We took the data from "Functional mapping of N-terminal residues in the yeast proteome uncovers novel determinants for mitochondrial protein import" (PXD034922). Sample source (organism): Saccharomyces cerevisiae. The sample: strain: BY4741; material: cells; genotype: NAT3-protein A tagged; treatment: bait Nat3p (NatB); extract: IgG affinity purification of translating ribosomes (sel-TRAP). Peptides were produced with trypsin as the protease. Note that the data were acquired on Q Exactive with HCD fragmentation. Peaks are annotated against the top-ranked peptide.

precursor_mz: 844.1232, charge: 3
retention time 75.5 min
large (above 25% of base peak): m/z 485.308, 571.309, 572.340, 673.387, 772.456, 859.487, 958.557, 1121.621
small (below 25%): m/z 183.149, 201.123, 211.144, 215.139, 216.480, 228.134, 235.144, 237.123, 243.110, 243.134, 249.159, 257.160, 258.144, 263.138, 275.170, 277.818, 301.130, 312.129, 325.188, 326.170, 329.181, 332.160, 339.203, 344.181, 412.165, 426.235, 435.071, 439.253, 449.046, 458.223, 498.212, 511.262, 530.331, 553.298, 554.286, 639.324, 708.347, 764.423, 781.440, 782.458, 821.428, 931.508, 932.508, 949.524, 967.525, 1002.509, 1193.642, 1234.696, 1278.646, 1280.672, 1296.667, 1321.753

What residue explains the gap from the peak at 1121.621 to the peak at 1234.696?
The two peaks differ by 113.075; this matches leucine or isoleucine (L/I), residue mass 113.084.

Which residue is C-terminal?
K (lysine).

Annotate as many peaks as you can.
275.170 y2 +QK, 485.308 y4 +PL, 572.340 y5 +S, 673.387 y6 +T, 772.456 y7 +V, 859.487 y8 +S, 958.557 y9 +V, 1121.621 y10 +Y, 1234.696 y11 +I, 243.134 b2 +IE, 344.181 b3 +T, 571.309 b5 +LN, 781.440 b7 +PI, 967.525 b8 +W, 1296.667 b11 +NQS, 257.160 y2-18, 258.144 y2-17, 326.170 b3-18, 439.253 b4-18, 553.298 b5-18, 554.286 b5-17, 764.423 b7-17, 1278.646 b11-18, 215.139 a2, 183.149 internal-PI-28, 201.123 internal-SI, 211.144 internal-PI, 228.134 internal-LN, 235.144 internal-YV-28, 243.110 internal-NQ, 263.138 internal-YV, 301.130 internal-WN, 325.188 internal-LNP, 329.181 internal-TLN, 339.203 internal-PLQ, 426.235 internal-TLNP, 458.223 internal-ETLN, 511.262 internal-NPIW, 639.324 internal-PIWNQ

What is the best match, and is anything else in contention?
IETLNPIWNQSIYVSVTSPLQK
Probability: 99%

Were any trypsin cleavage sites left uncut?
No site was missed.